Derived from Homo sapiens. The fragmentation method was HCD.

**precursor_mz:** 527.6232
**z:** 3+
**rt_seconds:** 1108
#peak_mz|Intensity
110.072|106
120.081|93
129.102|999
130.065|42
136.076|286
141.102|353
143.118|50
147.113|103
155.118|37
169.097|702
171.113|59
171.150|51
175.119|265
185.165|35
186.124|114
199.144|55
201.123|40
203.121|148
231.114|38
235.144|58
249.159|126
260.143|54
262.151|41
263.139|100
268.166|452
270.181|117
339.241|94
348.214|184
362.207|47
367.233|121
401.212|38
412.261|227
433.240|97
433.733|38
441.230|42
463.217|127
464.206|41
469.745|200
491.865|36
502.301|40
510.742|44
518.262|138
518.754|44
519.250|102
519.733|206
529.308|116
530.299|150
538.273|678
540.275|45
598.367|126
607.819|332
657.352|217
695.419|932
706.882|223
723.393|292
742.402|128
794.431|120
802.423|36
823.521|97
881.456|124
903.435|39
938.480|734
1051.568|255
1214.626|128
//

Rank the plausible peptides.
PAVVYIGSAGKPHER
Conf.: 99%

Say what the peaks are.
{"110.072": "immonium H", "136.076": "immonium Y", "141.102": "a2", "143.118": "int(AV-CO)", "169.097": "b2", "171.113": "int(AV)", "171.150": "int(VV-CO)", "175.119": "y1", "186.124": "int(GK)", "199.144": "int(VV)", "235.144": "int(VY-CO)", "263.139": "int(VY)", "268.166": "b3", "270.181": "int(AVV)", "339.241": "a4", "362.207": "int(VVY)", "367.233": "b4", "441.230": "y8++", "469.745": "y9++", "502.301": "a5", "530.299": "b5", "538.273": "y4", "607.819": "y11++", "657.352": "y12++", "706.882": "y13++", "723.393": "y6", "742.402": "y14++", "794.431": "y7", "881.456": "y8", "938.480": "y9", "1051.568": "y10", "1214.626": "y11"}

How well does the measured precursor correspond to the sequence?
The expected m/z is 527.6230, making the error +0.4 ppm.

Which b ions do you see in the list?
b2, b3, b4 and b5.

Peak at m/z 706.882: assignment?
Peak at m/z 706.882, assigned y13++: the last 13 residues (VVYIGSAGKPHER), charge 2+.